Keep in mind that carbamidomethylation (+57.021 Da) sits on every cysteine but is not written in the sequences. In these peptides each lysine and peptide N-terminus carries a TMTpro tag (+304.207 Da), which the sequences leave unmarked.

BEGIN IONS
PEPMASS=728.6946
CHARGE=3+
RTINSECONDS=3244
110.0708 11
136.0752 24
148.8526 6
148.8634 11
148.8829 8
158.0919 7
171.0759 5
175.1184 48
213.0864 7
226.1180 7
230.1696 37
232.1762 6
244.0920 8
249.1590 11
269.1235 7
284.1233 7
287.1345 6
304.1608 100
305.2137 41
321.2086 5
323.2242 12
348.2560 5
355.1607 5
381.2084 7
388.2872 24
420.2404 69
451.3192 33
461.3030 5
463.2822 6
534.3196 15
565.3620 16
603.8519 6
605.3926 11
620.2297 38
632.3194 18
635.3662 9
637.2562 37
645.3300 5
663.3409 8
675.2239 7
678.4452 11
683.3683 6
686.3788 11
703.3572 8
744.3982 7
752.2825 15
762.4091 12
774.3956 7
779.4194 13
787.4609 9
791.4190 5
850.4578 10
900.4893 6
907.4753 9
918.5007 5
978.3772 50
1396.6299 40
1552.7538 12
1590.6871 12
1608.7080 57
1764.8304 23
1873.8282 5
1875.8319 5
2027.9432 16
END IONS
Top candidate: DPDAAKPEDW[+31.9898]DER
How sure: 90%
Monoisotopic mass: 2183.0628 Da; Bonds covered: 9 of 12; Protein match: Calreticulin (Calr, P14211); Location: 210-222
Assignments: 175.1184 y1+ | 304.1608 y2+ | 637.2562 y4+ | 752.2825 y5+ | 978.3772 y7+ | 1552.7538 y10+ | 1764.8304 y12+ | 420.2404 b1+ | 632.3194 b3+ | 703.3572 b4+ | 774.3956 b5+ | 603.8519 b6++ | 158.0919 y1-NH3+ | 287.1345 y2-NH3+ | 620.2297 y4-NH3+ | 213.0864 internal-PD | 284.1233 internal-PDA | 355.1607 internal-PDAA | 675.2239 internal-PEDW[+31.9898]D | 787.4609 internal-PDAAK | 305.2137 cleaved tag

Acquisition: Taxon: Mus musculus. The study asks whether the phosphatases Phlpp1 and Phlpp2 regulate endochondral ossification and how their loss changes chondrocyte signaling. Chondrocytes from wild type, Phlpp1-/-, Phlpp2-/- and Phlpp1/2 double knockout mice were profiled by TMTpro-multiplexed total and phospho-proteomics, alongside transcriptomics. Experimental condition: material: chondrocytes; extract: total protein (unenriched); fraction: 10. The peptides come from proteins digested with trypsin. The experiment used Orbitrap Fusion Lumos as its mass spectrometer.